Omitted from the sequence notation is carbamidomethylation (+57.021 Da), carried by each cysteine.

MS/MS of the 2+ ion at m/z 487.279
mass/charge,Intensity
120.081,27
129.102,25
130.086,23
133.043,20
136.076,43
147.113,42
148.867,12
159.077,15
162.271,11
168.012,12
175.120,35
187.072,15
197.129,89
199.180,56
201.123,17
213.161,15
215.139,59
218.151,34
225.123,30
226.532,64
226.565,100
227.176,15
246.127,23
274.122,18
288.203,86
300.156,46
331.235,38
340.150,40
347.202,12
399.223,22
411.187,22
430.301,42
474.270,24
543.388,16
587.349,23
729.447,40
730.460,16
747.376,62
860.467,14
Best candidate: LLCIADIR - firm, 99%
Modified residues: only the fixed ones | Elemental formula: C42H76N12O12S | Monoisotopic mass: 972.5426 Da | Backbone bonds with an ion: 6 of 7 | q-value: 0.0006 | Residues the ladder does not order: A5-D6
Identified fragments:
y1: 175.120
y2: 288.203
y4: 474.270
y5: 587.349
y6: 747.376
y7: 860.467
b2: 227.176
a2: 199.180
internal IAD: 300.156
Imm-C(cam): 133.043
Probable second peptide in the scan: ELDALVIAK [z=2] - y1 147.113, y2 218.151, y3 331.235, y4 430.301, y5 543.388, y7 729.447

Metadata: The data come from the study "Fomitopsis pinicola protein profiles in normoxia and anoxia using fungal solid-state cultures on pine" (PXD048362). The biological material was derived from Fomitopsis pinicola. Enzyme used for proteolysis: trypsin. These spectra were measured on Orbitrap Exploris 480.